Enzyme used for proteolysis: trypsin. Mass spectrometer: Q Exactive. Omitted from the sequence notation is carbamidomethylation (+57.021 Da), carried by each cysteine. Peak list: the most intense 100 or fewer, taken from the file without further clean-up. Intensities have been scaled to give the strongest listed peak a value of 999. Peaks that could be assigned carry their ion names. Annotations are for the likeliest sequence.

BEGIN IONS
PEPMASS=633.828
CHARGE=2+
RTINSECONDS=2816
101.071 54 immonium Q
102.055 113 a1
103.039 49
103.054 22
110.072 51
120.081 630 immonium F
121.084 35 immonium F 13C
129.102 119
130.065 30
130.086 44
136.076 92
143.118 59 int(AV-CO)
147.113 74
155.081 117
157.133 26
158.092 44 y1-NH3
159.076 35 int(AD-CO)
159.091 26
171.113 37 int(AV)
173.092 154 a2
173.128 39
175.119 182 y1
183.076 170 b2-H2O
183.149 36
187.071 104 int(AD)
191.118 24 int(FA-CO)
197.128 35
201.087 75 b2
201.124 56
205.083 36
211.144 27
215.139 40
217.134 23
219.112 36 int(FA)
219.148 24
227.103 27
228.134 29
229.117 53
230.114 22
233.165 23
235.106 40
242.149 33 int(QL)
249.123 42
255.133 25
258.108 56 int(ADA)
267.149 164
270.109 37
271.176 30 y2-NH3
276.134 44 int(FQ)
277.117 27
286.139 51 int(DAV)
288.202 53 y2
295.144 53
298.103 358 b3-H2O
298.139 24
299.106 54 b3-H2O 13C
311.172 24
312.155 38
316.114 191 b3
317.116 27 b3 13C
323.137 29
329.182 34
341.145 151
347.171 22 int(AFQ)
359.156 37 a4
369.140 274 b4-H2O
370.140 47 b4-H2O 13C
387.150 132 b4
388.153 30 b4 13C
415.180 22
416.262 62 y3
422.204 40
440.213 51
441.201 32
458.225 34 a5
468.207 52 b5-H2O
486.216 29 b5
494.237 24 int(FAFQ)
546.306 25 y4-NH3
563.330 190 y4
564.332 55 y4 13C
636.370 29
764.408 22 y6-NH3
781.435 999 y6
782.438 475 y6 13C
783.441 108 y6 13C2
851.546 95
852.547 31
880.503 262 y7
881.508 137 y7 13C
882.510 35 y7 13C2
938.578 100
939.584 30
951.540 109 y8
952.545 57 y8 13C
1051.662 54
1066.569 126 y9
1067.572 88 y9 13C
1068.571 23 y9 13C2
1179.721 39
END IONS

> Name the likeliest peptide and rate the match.
  EADAVFAFQLR, probability 0.99

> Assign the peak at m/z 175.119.
m/z 175.119 = y1; the last residue (R), charge 1+.

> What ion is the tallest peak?
The peak at m/z 781.435 is assigned to y6, which represents the last 6 residues (FAFQLR), charge 1+.

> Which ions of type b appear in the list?
b2, b3, b4 and b5.